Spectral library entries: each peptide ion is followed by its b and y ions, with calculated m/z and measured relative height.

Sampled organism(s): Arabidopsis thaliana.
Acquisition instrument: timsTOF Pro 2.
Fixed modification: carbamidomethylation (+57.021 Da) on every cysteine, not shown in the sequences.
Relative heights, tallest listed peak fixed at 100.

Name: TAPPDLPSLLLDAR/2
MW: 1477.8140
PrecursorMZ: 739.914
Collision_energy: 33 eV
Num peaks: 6
246.156 88 y2
587.351 100 y5
595.309 95 b6
787.467 34 y7
884.520 58 y8
1209.684 60 y11

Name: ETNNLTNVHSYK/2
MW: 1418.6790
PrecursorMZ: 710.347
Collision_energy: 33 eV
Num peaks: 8
397.208 100 y3
459.183 79 b4
534.267 49 y4
572.267 49 b5
747.378 50 y6
848.426 19 y7
961.510 71 y8
1075.553 34 y9

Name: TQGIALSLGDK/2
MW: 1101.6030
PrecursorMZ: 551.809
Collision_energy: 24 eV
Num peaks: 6
519.277 38 y5
632.361 24 y6
703.398 31 y7
816.483 25 y8
873.504 100 y9
1001.563 16 y10

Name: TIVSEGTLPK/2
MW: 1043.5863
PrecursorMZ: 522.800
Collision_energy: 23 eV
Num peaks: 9
244.166 72 y2
401.239 61 b4
458.297 53 y4
515.319 22 y5
587.304 65 b6
644.361 28 y6
688.351 37 b7
731.393 62 y7
830.462 100 y8

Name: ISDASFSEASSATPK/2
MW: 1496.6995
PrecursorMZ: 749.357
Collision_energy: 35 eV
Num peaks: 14
201.123 100 b2
474.219 8 b5
503.282 74 y5
590.314 84 y6
621.288 97 b6
661.352 60 y7
790.394 53 y8
877.426 81 y9
908.400 79 b9
1024.495 44 y10
1082.464 44 b11
1111.527 62 y11
1297.591 49 y13
1384.623 60 y14

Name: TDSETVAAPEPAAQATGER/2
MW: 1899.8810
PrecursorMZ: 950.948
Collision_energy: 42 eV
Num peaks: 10
533.268 78 y5
534.204 56 b5
633.273 21 b6
704.310 68 b7
775.347 55 b8
900.453 29 y9
1001.442 24 b10
1126.549 100 y11
1197.586 43 y12
1268.623 38 y13

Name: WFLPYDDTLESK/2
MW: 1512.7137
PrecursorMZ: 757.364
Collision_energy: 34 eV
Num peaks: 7
334.155 80 b2
577.319 63 y5
692.346 97 y6
807.373 55 y7
970.436 56 y8
1067.489 100 y9
1180.573 47 y10

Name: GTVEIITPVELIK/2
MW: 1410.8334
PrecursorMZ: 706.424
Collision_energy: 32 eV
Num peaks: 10
373.281 32 y3
387.187 64 b4
500.271 67 b5
613.356 45 b6
698.445 43 y6
714.403 40 b7
799.492 80 y7
912.576 100 y8
1025.661 38 y9
1154.703 26 y10

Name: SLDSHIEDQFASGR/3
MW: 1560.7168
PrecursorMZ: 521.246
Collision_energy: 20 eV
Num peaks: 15
319.172 54 y3
390.210 78 y4
449.201 72 b8++
513.230 56 b9++
537.278 69 y5
540.241 54 b5
586.765 80 b10++
653.325 33 b6
681.308 100 y12++
737.850 34 y13++
780.363 62 y7
897.395 36 b8
909.406 36 y8
1022.490 55 y9
1025.453 84 b9

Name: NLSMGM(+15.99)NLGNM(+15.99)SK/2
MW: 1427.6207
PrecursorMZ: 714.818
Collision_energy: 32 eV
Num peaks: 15
228.134 69 b2
234.145 54 y2
315.166 53 b3
381.180 54 y3
446.207 88 b4
495.223 41 y4
552.245 76 y5
650.264 87 b6
665.329 67 y6
764.307 7 b7
779.372 62 y7
877.391 70 b8
983.428 100 y9
1114.469 51 y10
1201.501 55 y11